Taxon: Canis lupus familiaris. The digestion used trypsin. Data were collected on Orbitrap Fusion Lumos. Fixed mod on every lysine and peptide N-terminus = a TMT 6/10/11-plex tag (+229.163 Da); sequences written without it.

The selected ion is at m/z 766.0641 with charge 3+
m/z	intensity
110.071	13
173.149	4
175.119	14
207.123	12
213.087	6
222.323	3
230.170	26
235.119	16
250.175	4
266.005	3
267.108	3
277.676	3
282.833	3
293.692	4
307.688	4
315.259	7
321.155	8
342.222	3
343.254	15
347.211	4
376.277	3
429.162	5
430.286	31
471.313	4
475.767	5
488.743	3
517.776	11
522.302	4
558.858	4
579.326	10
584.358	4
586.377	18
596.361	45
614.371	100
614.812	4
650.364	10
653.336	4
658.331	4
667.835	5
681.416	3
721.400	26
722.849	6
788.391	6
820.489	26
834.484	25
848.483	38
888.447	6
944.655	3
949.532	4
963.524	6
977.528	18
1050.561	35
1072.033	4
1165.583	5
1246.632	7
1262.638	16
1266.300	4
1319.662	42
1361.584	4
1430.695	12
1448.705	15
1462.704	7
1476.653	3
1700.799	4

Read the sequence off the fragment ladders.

Taking the precursor at m/z 766.0641 with its charge of 3+, we get a neutral mass of 2295.170 Da.

Series: y; read from: C-terminus; start: water plus a proton (19.018):
y1 175.119: +156.101 = R
y 522.302: +347.183 = a gap, not read here
y 579.326: +57.024 = G
y 650.364: +71.038 = A
y 721.400: +71.036 = A
y 834.484: +113.084 = L/I
y 963.524: +129.040 = E
y 1050.561: +87.037 = S
y 1165.583: +115.022 = D
y 1262.638: +97.055 = P
y 1319.662: +57.024 = G
y 1448.705: +129.043 = E
MH+ minus the last y ion: 847.47 = a gap, not read here

b-ion series, N-terminus onward, starting at 1.007 (a proton):
b1 343.254: +342.247 = L/I with the terminal +229.16
b2 430.286: +87.032 = S
b4 614.371: +184.085 = a gap that could be P + S
b6 848.483: +234.112 = a gap that could be A + Y, or F + S, or H + P
b7 977.528: +129.045 = E
b 1246.632: +269.104 = a gap, not read here
b 1462.704: +216.072 = a gap that could be D + T, or E + S

From these steps alone: LS<gap 184.085><gap 234.112>EGPDSELAAG<gap 347.183>R. Mass does not tell L from I, so L stands for either.

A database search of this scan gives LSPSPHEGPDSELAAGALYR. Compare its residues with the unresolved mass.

184.085 Da is PS, whose residues add up to 184.085.
234.112 Da is PH, whose residues add up to 234.112.
347.183 Da is ALY, whose residues add up to 347.185.
Calculated mass 2295.170 Da; observed 2295.170 Da.

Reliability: secure, 99%
Assigned peaks: b4 614.371 | b4-H2O 596.361 | y13 1319.662 | b6 848.483 | y10 1050.561 | b2 430.286 | a6 820.489 | whole tag 230.170 | y7 721.400 | y8 834.484 | a4 586.377 | b7 977.528 | y12 1262.638 | internal-PH 235.119 | b1 343.254 | y14 1448.705 | y1 175.119 | immonium H 110.071 | internal-PH-CO 207.123 | y14-H2O 1430.695 | b8++ 517.776 | y5 579.326 | y6 650.364 | y2-NH3 321.155 | a1 315.259 | b10 1246.632 | b12 1462.704 | b12-H2O++ 722.849 | b13++ 788.391 | y9 963.524 | internal-PD 213.087 | y11 1165.583 | internal-PDSE 429.162 | b11-H2O++ 658.331 | a7 949.532 | y4 522.302 | b10-H2O++ 614.812 | internal-HE 267.108